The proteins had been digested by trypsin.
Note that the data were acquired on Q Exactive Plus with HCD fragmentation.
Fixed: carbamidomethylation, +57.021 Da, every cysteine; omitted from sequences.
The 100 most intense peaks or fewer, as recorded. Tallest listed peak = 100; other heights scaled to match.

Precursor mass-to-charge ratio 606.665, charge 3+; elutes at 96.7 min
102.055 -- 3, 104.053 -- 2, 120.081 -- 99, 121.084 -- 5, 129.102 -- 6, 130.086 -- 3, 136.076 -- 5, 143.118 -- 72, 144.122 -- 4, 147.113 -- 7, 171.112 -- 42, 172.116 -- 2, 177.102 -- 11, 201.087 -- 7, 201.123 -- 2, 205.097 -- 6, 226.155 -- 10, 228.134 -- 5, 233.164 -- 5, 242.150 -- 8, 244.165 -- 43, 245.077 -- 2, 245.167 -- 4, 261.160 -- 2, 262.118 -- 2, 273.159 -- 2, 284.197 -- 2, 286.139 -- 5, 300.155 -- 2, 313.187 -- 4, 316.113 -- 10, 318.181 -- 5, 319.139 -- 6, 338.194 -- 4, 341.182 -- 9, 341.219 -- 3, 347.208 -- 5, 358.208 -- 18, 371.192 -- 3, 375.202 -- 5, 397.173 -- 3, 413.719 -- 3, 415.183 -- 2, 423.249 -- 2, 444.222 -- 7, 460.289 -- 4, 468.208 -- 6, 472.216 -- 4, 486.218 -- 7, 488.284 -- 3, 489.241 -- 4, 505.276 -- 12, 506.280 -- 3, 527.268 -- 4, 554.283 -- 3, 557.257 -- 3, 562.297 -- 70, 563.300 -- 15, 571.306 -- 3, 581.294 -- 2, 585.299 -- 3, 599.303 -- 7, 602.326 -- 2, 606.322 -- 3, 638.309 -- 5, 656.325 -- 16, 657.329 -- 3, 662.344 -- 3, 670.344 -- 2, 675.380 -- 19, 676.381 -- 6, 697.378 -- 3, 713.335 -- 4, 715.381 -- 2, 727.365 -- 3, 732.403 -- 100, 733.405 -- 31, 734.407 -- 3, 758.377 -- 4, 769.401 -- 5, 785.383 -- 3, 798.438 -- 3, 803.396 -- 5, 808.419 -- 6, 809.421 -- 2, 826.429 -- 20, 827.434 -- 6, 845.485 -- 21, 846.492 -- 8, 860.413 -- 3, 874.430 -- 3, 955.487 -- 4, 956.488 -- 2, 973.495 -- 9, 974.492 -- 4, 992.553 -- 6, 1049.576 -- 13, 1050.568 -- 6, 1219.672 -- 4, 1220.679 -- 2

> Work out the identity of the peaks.
147.113: y1 +K
244.165: y2 +P
358.208: y3 +N
505.276: y4 +F
562.297: y5 +G
675.380: y6 +I
338.194: y6²⁺
732.403: y7 +G
845.485: y8 +L
423.249: y8²⁺
992.553: y9 +F
1049.576: y10 +G
1219.672: y12 +GL
171.112: b2 +AV
242.150: b3 +A
371.192: b4 +E
486.218: b5 +D
599.303: b6 +L
656.325: b7 +G
769.401: b8 +L
826.429: b9 +G
973.495: b10 +F
129.102: y1-H2O
130.086: y1-NH3
226.155: y2-H2O
341.182: y3-NH3
715.381: y7-NH3
468.208: b5-H2O
581.294: b6-H2O
638.309: b7-H2O
808.419: b9-H2O
955.487: b10-H2O
143.118: a2
571.306: a6
798.438: a9
177.102: internal GF-CO
201.087: internal AE
205.097: internal GF
228.134: internal GLG
233.164: internal FL-CO
245.077: internal ED
261.160: internal FL
262.118: internal FN
284.197: internal LGL
286.139: internal DLG
300.155: internal VAE
316.113: internal AED
318.181: internal LGF
319.139: internal GFN
341.219: internal LGLG
375.202: internal GLGF
415.183: internal VAED
102.055: imm. E
120.081: imm. F
121.084: imm. F isotope
144.122: a2 isotope
172.116: b2 isotope
245.167: y2 isotope
506.280: y4 isotope
563.300: y5 isotope
657.329: b7 isotope
676.381: y6 isotope
733.405: y7 isotope
734.407: y7 2nd isotope
809.421: b9-H2O isotope
827.434: b9 isotope
846.492: y8 isotope
956.488: b10-H2O isotope
974.492: b10 isotope
1220.679: y12 isotope

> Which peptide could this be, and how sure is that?
#1 AVAEDLGLGFLGIGFNPK | confident, 99%

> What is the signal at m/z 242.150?
The peak at m/z 242.150 comes from b3, that is, the first 3 residues (AVA), charge 1+.